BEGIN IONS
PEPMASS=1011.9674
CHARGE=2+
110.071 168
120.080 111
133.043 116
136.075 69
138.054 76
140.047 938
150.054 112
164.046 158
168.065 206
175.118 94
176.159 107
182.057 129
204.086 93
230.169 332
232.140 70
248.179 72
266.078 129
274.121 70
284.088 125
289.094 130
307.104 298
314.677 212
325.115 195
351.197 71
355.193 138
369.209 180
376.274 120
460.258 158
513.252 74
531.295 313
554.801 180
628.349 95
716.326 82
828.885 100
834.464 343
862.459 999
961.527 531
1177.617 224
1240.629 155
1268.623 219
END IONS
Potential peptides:
1. (tmt)-TEAPPHVFC(cam)IC(cam)DNAY, 0.99
Mods: a TMT 6/10/11-plex tag on the N-terminus, carbamidomethylation on C9 and carbamidomethylation on C11
Elemental formula: C86[13C]4H132N21[15N]O27S2
Mass error: +1.2 ppm
Bonds covered: 8 of 14
Neutral mass: 2021.920 Da
Interpreted peaks:
m/z 110.07: immonium H
m/z 120.08: immonium F
m/z 133.04: immonium C(cam)
m/z 136.08: immonium Y
m/z 230.17: whole tag
m/z 460.26: b2
m/z 531.30: b3
m/z 554.80: b8^2
m/z 628.35: b4
m/z 828.89: b12^2
m/z 834.46: a6
m/z 862.46: b6
m/z 961.53: b7
m/z 1240.63: a9
m/z 1268.62: b9

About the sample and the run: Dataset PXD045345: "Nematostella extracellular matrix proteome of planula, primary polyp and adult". The sample derives from Nematostella vectensis. Conditions of this sample: material: decellularized mesoglea (extracellular matrix). Digestion was done with trypsin. The mass spectrometer used for acquisition was Q Exactive.